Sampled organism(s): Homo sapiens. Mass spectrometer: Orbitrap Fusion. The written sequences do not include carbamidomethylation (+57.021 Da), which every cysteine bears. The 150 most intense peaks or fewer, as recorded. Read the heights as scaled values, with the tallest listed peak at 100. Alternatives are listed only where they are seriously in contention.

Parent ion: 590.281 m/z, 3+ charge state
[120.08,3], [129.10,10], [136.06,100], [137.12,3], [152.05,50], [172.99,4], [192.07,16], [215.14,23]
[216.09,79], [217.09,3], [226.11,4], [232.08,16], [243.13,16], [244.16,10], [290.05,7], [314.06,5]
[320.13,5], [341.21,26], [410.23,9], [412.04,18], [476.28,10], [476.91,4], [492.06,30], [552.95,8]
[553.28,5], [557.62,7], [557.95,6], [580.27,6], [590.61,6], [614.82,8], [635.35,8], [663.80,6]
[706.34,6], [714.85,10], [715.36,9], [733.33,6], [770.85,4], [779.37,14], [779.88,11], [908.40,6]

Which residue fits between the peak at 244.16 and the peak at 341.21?
The spacing of 97.05 matches proline (P), whose residue mass is 97.05.

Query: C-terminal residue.
The residue is lysine (K).

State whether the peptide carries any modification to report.
Yes. Modification list: phosphorylation on S12.

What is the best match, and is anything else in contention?
- LEEAHQAEKPQS[Phospho]PPK: almost certain, 99%

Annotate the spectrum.
244.16	y2
341.21	y3
733.33	y6
663.80	y11²⁺
243.13	b2
580.27	b5
908.40	b8
129.10	y1-H2O
614.82	y11-H3PO4²⁺
714.85	y13-H3PO4²⁺
215.14	a2
557.62	prec-H3PO4³⁺
557.95	prec-H3PO4³⁺ iso1
715.36	y13-H3PO4²⁺ iso1